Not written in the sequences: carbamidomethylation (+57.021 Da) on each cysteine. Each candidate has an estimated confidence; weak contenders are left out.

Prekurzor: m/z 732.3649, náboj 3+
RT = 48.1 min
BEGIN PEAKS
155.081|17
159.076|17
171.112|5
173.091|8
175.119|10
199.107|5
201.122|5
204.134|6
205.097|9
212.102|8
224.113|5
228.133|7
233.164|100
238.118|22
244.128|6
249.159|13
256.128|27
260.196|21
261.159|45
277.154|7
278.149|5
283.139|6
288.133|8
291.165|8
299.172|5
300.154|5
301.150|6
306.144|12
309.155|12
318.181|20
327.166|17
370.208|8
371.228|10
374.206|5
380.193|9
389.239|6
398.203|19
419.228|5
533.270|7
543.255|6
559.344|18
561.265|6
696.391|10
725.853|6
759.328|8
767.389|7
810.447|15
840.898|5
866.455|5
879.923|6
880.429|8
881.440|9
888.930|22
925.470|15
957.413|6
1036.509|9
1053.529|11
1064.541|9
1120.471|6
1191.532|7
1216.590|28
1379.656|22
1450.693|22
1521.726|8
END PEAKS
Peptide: LFGTPGTAAYYQDNHGIEIK
Confidence in the match: high, 99%
Modifications: none
Theoretical neutral mass: 2194.0695 Da
Precursor mass error: +1.5 ppm
Intensity explained: 74%
Bonds covered: 13 of 19
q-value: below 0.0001
Taxon: Phaeodactylum tricornutum
Residues the ladder does not order: L1-F2, P5-T7, N14-H15, G16-I17, I19-K20
Peak annotations: int. PG 155.081; int. GT 159.076; int. GI 171.112; int. TA 173.091; int. TP 199.107; int. FG 205.097; a2 233.164; int. GTP-H2O 238.118; int. TAA 244.128; int. GTP 256.128; y2 260.196; b2 261.159; int. FGT-H2O 288.133; int. GIE 300.154; int. GTAA 301.150; int. FGT 306.144; b3 318.181; int. PGTA 327.166; y3-H2O 371.228; y3 389.239; int. PGTAA 398.203; b4 419.228; y5 559.344; int. PGTAAY 561.265; y12++ 725.853; y7 810.447; y16-H2O++ 879.923; y16-H2O++ iso1 880.429; y16++ 888.930; y8 925.470; y9-NH3 1036.509; y9 1053.529; y10 1216.590; y11 1379.656; y12 1450.693; y13 1521.726

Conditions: This one is from Phaeodactylum tricornutum. The sample: material: cells. The proteins underwent trypsin digestion. Acquisition was done on Q Exactive Plus.